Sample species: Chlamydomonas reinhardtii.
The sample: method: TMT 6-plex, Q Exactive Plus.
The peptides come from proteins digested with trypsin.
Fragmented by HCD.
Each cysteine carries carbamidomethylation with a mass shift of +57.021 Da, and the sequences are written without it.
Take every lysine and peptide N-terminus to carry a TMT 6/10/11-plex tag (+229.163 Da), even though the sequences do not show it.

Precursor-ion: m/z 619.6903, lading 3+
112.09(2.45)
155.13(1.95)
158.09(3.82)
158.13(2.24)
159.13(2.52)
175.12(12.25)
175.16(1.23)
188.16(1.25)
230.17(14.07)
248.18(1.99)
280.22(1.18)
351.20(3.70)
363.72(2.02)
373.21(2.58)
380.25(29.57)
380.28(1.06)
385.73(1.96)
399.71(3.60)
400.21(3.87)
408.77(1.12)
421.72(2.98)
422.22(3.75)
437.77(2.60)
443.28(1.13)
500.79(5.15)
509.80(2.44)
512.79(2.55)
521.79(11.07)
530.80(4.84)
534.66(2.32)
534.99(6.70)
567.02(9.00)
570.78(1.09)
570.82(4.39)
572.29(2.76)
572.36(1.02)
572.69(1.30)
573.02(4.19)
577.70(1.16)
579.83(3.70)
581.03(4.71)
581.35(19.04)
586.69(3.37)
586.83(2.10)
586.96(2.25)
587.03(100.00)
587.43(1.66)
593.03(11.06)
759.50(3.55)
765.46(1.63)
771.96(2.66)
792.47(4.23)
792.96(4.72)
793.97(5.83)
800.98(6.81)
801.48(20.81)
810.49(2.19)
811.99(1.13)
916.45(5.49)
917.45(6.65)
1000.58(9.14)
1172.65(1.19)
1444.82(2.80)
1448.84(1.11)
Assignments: y1+ at 175.12; y4+ at 759.50; y4++ at 380.25; y5++ at 437.77; b1+ at 587.43; b3++ at 408.77; y1-NH3+ at 158.09; y8-H3PO4+ at 1172.65; y8-H3PO4++ at 586.83; b4-H3PO4++ at 443.28; b5-H3PO4+ at 1000.58; b5-H3PO4++ at 500.79; p-H3PO4+++ at 587.03; immonium R-NH3 at 112.09; intact tag at 230.17
Likeliest peptide: KTQS[Phospho]DINKR, 0.95
Modifications: phosphorylation on S4 | Elemental formula: C68[13C]12H141N19[15N]3O25P | Explained intensity: 48% | Bonds covered: 5 of 8 | Species: Chlamydomonas reinhardtii | Order not fixed by the main ion series: T2-Q3, I6-K8